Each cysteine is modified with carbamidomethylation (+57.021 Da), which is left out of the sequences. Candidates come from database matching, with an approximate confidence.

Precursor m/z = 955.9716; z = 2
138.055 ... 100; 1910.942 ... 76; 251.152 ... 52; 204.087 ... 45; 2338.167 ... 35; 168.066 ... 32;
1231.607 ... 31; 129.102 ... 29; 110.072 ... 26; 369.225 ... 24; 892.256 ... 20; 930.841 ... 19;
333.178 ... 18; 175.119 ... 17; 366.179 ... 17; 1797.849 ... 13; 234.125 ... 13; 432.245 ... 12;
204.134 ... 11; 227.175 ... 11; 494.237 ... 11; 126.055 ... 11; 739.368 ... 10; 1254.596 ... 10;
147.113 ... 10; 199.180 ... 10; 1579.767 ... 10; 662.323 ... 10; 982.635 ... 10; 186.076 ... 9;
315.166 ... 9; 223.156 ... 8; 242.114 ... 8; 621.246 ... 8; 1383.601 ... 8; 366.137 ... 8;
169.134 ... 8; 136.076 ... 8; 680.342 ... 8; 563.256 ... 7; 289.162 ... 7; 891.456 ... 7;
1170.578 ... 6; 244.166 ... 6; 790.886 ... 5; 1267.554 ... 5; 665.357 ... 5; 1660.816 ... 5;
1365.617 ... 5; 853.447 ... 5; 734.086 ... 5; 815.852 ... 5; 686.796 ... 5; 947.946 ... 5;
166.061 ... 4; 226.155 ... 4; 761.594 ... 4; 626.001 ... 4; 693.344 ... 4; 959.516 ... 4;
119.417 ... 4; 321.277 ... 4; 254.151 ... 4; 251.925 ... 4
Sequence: LHDQSVGTDGQELVVEGK [99%]
PTMs: none | Chemical formula: C80H131N23O31 | Calculated monoisotopic mass: 1909.9381 Da | Precursor error: -5.0 ppm | Bonds covered: 10 of 17 | From protein: Uncharacterized protein (Tb10.61.2220, Q388F3) | Observed mass: 1909.929 Da
What each peak is:
y1 147.113
y2 204.134
y3 333.178
y4 432.245
y12 1231.607
y16 1660.816
y17 1797.849
b2 251.152
b3 366.179
b4 494.237
b6 680.342
b12 1267.554
y1-H2O 129.102
y3-H2O 315.166
b5-H2O 563.256
b6-H2O 662.323
a2 223.156
prec 1910.942
imm(H) 110.072

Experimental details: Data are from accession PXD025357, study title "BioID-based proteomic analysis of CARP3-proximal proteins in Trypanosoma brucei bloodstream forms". Sampled organism(s): Trypanosoma brucei. For digestion, trypsin was used. The mass spectrometer used for acquisition was Q Exactive. The software merged each recognised isotope cluster into one peak at charge 1.